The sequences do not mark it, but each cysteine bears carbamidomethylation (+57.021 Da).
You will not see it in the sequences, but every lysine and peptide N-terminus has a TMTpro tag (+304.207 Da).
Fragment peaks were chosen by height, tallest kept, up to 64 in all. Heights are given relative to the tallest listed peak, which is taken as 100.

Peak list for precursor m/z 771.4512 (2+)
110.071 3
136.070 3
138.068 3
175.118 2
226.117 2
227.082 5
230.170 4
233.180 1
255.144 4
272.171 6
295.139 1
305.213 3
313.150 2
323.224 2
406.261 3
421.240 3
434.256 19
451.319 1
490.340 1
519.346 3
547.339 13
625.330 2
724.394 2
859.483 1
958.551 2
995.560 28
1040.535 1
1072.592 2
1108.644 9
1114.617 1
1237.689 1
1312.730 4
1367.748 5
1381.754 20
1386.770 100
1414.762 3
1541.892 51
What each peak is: {"y1": 175.118, "y2": 272.171, "y9": 995.560, "y10": 1108.644, "b1": 434.256, "b2": 547.339, "b5": 859.483, "b6": 958.551, "b7": 1072.592, "y2-NH3": 255.144, "a1": 406.261, "a2": 519.346, "parent": 1541.892, "PQS-H2O internal": 295.139, "PQS internal": 313.150, "PQSVNV internal": 625.330, "cleaved tag": 305.213}
Proposed peptides:
1. EIPQSVNVVPR: 0.99
Modified residues: only the fixed ones; Elemental formula: C62[13C]7H117N17[15N]2O20; Theoretical neutral mass: 1540.8898 Da; Precursor error: -1.3 ppm; Explained intensity: 48%; Backbone bonds with an ion: 7 of 10; Observed mass: 1540.888 Da; Order taken from the database: P3-S5

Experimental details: The protein sample was treated with trypsin for digestion. The instrument was Orbitrap Exploris 480. Peaks come from MaxQuant's processed lists, in which most multiply charged fragments are given as 1+.